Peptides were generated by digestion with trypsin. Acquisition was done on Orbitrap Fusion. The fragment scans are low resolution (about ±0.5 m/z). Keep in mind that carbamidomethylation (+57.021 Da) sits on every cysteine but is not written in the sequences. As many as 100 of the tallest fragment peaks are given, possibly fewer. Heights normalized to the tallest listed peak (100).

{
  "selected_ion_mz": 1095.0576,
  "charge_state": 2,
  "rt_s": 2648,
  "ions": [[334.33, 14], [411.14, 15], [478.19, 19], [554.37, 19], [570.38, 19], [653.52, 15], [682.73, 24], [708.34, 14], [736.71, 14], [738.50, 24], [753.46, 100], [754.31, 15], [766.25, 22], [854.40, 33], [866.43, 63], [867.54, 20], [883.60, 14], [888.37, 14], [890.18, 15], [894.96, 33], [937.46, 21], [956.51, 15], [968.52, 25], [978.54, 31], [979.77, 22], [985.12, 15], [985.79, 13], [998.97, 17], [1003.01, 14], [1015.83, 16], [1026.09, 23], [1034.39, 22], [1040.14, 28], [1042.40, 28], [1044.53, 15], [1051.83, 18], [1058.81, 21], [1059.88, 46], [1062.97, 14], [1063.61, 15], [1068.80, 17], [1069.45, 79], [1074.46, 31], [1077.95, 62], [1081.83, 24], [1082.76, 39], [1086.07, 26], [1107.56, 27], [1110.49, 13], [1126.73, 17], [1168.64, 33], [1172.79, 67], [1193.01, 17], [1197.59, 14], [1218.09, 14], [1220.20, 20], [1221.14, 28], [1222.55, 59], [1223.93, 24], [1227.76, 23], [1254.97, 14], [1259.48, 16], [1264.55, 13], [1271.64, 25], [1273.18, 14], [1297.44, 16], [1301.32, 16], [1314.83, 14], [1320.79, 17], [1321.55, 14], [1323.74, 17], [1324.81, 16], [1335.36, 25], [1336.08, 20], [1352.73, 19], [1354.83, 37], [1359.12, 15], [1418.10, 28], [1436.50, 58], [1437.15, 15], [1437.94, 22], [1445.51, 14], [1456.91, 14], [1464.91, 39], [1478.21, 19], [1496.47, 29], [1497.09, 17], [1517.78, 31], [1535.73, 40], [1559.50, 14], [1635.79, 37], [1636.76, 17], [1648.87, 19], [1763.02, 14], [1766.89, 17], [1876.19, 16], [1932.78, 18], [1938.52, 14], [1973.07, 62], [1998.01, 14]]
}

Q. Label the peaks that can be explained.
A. 753.46 y6, 866.43 y7, 1107.56 y9, 1222.55 y10, 1464.91 y12, 1535.73 y13, 1648.87 y14, 1003.01 y17++, 854.40 b8, 1323.74 b12, 1635.79 b15, 411.14 b4-NH3, 708.34 b7-NH3, 1998.01 b18-NH3, 554.37 y4 or y9++, 1086.07 p-H2O++, 754.31 y6 13C, 867.54 y7 13C, 1324.81 b12 13C, 1636.76 b15 13C

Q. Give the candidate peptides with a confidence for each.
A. SPENIIAEIDQIIAQTDYR
Chance of being right: 99%
Could also be: none found

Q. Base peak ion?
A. Ion: y6. m/z: 753.46. Corresponds to the last 6 residues (AQTDYR), charge 1+.

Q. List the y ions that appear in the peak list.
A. y6, y7, y9, y10, y12, y13, y14 and y17.

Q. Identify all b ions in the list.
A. b8, b12 and b15.

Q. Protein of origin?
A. B12-binding domain-containing radical SAM protein (B2M23_05565, A0AAC9QSZ0), residues 224 to 242; the same sequence is also encoded elsewhere (other genes: 1).